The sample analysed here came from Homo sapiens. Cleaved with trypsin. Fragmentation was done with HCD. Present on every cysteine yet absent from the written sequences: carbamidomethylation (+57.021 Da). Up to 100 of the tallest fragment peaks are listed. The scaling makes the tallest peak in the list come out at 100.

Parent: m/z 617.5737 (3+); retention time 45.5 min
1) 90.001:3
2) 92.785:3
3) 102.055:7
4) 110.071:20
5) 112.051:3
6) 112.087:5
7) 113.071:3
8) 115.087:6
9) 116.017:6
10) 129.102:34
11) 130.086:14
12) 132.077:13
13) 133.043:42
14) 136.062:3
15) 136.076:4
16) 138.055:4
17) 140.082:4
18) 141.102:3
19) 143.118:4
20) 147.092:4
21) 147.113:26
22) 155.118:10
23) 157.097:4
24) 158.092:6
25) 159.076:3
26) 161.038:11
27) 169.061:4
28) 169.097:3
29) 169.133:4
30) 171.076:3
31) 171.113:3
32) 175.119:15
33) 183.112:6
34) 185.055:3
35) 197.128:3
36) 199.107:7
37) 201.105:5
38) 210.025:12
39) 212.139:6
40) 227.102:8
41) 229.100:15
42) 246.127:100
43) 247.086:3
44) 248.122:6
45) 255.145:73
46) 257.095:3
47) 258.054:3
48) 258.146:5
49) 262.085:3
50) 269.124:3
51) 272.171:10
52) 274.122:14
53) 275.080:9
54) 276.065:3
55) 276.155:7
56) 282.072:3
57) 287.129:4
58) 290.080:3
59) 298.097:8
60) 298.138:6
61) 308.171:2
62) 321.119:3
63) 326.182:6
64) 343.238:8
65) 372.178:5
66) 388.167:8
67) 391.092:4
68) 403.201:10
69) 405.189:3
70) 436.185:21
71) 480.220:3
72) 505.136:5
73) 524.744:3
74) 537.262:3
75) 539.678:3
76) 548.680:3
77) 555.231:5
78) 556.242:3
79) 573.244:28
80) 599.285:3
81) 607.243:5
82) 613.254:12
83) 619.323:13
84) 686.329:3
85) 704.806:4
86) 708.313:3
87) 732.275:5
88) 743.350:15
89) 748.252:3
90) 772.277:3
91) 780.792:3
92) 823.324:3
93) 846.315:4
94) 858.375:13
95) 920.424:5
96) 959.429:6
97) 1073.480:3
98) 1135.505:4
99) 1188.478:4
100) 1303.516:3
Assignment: CLNCN(deam)DNTDGIHCEK (prob. 85%); CLNCNDN(deam)TDGIHCEK (prob. 15%)
Matched intensity: 52%
Protein: Laminin subunit gamma-2 (LAMC2, Q13753)
Position in protein: 53-67
Species: Homo sapiens
Marked peaks (best match): E immonium (102.055), H immonium (110.071), y1-H2O (129.102), y1-NH3 (130.086), a1 (133.043), int(GI-CO) (143.118), y1 (147.113), int(GI) (171.113), a2 (246.127), int(NC-CO) (247.086), y2-H2O (258.146), int(CE-CO) (262.085), b2 (274.122), int(NC) (275.080), int(CN(deam)) (276.065), y2 (276.155), y4^2 (287.129), int(CE) (290.080), int(HC) (298.097), int(GIH) (308.171), y6^2 (372.178), b3 (388.167), int(CN(deam)D) (391.092), y3 (436.185), y8^2 (480.220), int(NCN(deam)D) (505.136), y4-H2O (555.231), y4 (573.244), y5 (686.329), y12^2 (732.275), y6 (743.350), y13-NH3^2 (780.792), y7 (858.375), y8 (959.429), y9 (1073.480), y10 (1188.478), y11 (1303.516)